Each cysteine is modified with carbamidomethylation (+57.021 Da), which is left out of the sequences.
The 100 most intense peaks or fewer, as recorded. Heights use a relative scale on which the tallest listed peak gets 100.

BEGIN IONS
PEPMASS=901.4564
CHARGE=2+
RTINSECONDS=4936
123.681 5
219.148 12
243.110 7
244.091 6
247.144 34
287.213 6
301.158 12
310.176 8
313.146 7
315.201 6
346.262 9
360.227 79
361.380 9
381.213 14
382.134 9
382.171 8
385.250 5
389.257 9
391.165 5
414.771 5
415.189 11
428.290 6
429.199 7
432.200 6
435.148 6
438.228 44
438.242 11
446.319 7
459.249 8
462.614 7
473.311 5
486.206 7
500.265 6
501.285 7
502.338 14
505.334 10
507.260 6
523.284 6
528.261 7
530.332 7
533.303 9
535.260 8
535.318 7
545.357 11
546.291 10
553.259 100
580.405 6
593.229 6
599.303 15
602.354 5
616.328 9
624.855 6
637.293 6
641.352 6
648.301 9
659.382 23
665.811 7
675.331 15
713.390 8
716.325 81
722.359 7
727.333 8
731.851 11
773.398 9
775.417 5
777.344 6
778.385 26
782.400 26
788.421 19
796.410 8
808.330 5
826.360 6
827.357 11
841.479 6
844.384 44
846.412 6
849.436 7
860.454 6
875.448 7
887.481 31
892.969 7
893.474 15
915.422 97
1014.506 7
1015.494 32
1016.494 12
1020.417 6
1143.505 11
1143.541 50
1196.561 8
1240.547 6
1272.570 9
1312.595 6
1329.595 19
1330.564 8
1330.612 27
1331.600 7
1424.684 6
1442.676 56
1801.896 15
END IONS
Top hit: VFLIGEEVAQYN(+0.98)GAYK
Conf.: very strong, 99%
Other possibilities: none found
Modifications: deamidation on N12
Precursor mass error: +2.7 ppm
Share of listed intensity explained: 56%
Cleavages seen: 13 of 15
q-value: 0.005
Organism: Schizosaccharomyces pombe
Precursor neutral mass: 1800.898 Da
Peak assignments: a2 (219.148), internal N(+0.98)GA (244.091), b2 (247.144), y2 (310.176), b3 (360.227), y3 (381.213), internal IGEE (429.199), y4 (438.228), b4 (473.311), a5 (502.338), b5 (530.332), y5 (553.259), b6 (659.382), y6 (716.325), y14^2 (778.385), b7 (788.421), y7-NH3 (827.357), y7 (844.384), b8 (887.481), y8 (915.422), y10 (1143.541), y11 (1272.570), y12 (1329.595), y13-H2O (1424.684), y13 (1442.676), prec (1801.896)

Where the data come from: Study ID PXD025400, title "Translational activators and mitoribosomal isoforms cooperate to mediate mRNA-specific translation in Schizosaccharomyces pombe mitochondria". Origin (species): Schizosaccharomyces pombe 927. The sample: material: mitochondria; extract: anti-cMyc immunoprecipitate. Proteolytic enzyme: trypsin. Acquired on timsTOF Pro.